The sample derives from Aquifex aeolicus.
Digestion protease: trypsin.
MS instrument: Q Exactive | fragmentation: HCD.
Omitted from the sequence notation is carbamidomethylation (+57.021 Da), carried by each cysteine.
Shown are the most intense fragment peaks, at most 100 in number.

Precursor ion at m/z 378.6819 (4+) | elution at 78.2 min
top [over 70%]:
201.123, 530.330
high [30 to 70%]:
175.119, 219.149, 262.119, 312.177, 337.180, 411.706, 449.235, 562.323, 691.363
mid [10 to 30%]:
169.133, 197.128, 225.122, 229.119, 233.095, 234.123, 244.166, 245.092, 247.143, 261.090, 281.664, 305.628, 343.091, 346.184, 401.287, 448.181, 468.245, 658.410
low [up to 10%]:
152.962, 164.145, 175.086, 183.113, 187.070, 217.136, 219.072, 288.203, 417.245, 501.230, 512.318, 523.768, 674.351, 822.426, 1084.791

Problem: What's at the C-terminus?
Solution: Arginine [R].

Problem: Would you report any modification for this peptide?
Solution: No reportable modification.

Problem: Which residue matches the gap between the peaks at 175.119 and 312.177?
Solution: Gap: 137.058 | Match: histidine (H) | Residue mass: 137.059

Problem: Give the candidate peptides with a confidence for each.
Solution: NFDAEIMEIHHR 99%

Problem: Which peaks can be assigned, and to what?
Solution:
y6++: 411.706
y1: 175.119
y5: 691.363
y3: 449.235
y2: 312.177
b2: 262.119
y4: 562.323
y5-H2O++: 337.180
b4: 448.181
y5++: 346.184
y3++: 225.122
int ME: 261.090
y7++: 468.245
b2-NH3: 245.092
a2: 234.123
int ME-CO: 233.095
y4++: 281.664
int DA: 187.070
y8-H2O++: 523.768

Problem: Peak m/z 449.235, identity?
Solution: m/z 449.235 is y3: the last 3 residues (HHR), charge 1+.

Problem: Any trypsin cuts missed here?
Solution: There are none.

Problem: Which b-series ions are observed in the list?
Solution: b2 and b4.

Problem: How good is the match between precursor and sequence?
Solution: With a calculated m/z of 378.6820, the error comes to -0.1 ppm.